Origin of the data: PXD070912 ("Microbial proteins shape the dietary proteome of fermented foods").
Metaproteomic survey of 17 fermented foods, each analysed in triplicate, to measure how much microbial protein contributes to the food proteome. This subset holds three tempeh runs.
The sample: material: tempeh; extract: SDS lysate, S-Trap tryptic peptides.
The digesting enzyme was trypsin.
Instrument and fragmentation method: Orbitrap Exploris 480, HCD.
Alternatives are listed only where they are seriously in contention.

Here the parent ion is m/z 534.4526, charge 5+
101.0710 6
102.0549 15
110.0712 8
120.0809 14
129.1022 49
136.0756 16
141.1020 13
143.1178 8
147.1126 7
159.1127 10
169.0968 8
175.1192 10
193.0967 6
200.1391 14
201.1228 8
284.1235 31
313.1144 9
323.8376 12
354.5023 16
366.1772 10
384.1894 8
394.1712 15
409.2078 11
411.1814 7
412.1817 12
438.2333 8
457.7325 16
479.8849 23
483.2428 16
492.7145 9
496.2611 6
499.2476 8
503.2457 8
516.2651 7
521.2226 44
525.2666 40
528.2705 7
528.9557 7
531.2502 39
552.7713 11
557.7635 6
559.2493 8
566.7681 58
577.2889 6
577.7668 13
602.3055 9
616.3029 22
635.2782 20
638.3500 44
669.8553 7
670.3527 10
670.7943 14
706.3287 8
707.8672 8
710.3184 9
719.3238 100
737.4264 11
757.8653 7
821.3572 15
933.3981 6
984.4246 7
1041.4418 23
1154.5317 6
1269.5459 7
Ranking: {"AKTSDAKDPM(ox)AVPADLGYDENC(cam)KR": 0.99}
Mods: oxidation on M10 and carbamidomethylation on C22; Chemical formula: C110H178N32O41S2; Theoretical neutral mass: 2667.2269 Da; Mass error: -0.1 ppm; Intensity explained: 60%; Bonds covered: 16 of 23; Measured neutral mass: 2667.227 Da; Order not shown by the fragments: A1-K2, T3-D5, A6-D8, N21-K23
Peak identities:
  175.1192 y1 +R
  577.2889 y4 +NC(cam)K
  706.3287 y5 +E
  821.3572 y6 +D
  411.1814 y6++
  984.4246 y7 +Y
  492.7145 y7++
  1041.4418 y8 +G
  521.2226 y8++
  1154.5317 y9 +L
  577.7668 y9++
  1269.5459 y10 +D
  635.2782 y10++
  670.7943 y11++ +A
  719.3238 y12++ +P
  479.8849 y12+++
  200.1391 b2 +AK
  503.2457 b5 +TSD
  409.2078 b8++ +AKD
  457.7325 b9++ +P
  531.2502 b10++ +M(ox)
  354.5023 b10+++
  566.7681 b11++ +A
  616.3029 b12++ +V
  757.8653 b15++ +PAD
  710.3184 y12-H2O++
  557.7635 b11-H2O++
  141.1020 int(PA-CO)
  169.0968 int(PA)
  284.1235 int(PAD)
  102.0549 immonium E
  136.0756 immonium Y